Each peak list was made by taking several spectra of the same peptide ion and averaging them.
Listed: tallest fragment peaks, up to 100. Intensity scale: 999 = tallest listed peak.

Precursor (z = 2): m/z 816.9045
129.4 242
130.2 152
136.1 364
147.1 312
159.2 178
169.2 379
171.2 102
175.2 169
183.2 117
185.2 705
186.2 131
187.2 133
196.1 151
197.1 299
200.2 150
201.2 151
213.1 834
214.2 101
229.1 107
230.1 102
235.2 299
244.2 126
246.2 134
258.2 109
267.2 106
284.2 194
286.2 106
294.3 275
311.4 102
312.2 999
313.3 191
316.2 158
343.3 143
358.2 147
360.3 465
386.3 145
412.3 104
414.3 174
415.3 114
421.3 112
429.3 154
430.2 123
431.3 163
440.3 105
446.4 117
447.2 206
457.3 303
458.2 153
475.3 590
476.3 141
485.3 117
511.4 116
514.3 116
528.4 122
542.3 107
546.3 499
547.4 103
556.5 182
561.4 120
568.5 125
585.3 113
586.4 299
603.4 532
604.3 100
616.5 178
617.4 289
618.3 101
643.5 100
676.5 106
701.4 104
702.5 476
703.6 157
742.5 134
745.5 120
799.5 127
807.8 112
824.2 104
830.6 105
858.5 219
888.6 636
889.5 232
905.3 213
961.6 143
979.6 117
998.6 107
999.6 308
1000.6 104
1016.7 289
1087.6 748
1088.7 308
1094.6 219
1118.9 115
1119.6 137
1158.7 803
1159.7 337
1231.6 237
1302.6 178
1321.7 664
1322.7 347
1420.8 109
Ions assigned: imm Y 136.1 | y1 147.1 | imm W 159.2 | a2 185.2 | b2 213.1 | y2 246.2 | a3 284.2 | b3-H2O 294.3 | b3 312.2 | y3 360.3 | a4 447.2 | b4-H2O 457.3 | y4 or b4 475.3 | b5-H2O 528.4 | b5 546.3 | b5 M+1 547.4 | y5-H2O 585.3 | y5 603.4 | y5 M+1 604.3 | b6 617.4 | b6 M+1 618.3 | y6 702.5 | y6 M+1 703.6 | b7 745.5 | y7 888.6 | y7 M+1 889.5 | y8-H2O 998.6 | y8-NH3 999.6 | y8-NH3 M+1 1000.6 | y8 1016.7 | y9 1087.6 | y9 M+1 1088.7 | y10 1158.7 | y10 M+1 1159.7 | y11 1321.7 | y11 M+1 1322.7 | y12 1420.8
ID: DPVYAAQWVQDNVK [99%]
Molecular formula: C74H109N19O23; Bond coverage: 11 of 13

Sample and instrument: The sample is from Zea mays. How were the ions fragmented? By HCD. Fragment tolerance: 0.5 m/z.